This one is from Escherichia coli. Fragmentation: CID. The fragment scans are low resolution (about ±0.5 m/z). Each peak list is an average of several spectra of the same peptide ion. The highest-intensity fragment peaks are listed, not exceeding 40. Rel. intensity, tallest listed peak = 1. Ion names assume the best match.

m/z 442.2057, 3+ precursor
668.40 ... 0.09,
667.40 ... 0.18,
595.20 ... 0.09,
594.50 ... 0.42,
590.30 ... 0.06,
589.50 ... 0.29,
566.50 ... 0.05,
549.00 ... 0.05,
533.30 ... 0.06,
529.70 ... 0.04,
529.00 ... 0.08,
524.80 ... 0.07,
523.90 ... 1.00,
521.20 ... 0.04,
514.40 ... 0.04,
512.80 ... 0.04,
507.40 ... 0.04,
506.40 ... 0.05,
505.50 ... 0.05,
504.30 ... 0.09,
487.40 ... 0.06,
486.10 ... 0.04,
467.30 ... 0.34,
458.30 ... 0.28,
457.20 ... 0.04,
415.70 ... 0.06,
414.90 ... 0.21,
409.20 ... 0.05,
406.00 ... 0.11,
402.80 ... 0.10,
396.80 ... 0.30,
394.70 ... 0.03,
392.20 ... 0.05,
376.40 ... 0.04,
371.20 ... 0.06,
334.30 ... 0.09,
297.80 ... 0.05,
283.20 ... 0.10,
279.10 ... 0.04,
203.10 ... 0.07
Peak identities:
- 279.10: b2
- 334.30: y5^2
- 392.20: b3
- 402.80: y6^2
- 458.30: y7-18^2
- 467.30: y7^2
- 504.30: y4
- 521.20: b4
- 523.90: y8^2
- 589.50: y9^2
- 667.40: y5
- 668.40: y5 M+1
Best candidate: M[Oxidation]MLEHYQQTK (85%); alternatively MM[Oxidation]LEHYQQTK (10%)
The site of the modification is ambiguous.
Modified residues: oxidation on M1
Calculated mass: 1323.5951 Da
Explained intensity: 52%
Cleavages seen: 6 of 9
Taxon: Escherichia coli